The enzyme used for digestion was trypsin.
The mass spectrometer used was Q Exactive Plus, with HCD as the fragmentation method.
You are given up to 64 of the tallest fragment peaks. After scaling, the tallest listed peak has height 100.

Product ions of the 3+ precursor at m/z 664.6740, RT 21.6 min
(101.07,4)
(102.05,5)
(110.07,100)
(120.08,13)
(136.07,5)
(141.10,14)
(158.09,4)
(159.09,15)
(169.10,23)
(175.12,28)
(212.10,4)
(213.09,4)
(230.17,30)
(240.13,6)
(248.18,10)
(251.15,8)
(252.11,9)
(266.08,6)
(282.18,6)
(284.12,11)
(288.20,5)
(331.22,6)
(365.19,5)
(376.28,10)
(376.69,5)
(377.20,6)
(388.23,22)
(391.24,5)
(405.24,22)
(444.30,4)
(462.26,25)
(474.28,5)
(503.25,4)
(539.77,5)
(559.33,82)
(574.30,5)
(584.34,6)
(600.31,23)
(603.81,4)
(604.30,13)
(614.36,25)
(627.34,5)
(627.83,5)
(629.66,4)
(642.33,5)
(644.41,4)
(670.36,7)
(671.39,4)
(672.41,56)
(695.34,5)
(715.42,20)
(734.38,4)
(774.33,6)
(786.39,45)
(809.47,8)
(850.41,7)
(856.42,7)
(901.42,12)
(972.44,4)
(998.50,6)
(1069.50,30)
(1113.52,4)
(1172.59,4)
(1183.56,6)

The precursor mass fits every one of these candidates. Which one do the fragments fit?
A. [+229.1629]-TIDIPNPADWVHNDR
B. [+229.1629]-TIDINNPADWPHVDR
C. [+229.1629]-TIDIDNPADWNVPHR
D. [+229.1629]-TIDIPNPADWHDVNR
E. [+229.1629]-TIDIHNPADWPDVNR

E: [+229.1629]-TIDIHNPADWPDVNR.

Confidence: 0.99
Annotation: 110.07 [H immonium] | 559.33 [b3] | 672.41 [b4] | 786.39 [y6] | 1069.50 [y9] | 230.17 [whole tag] | 175.12 [y1] | 462.26 [b6 2+] | 600.31 [y5] | 169.10 [int(PA)] | 388.23 [y3] | 405.24 [b5 2+] | 159.09 [W immonium] | 141.10 [int(PA-CO)] | 901.42 [y7] | 284.12 [int(PAD)] | 252.11 [int(HN)] | 251.15 [int(IH)] | 809.47 [b5] | 1183.56 [y10] | 331.22 [b1] | 365.19 [int(IHN)] | 158.09 [y1-NH3] | 212.10 [int(NP)] | 644.41 [a4] | 444.30 [b2] | 213.09 [int(PD)] | 503.25 [y4]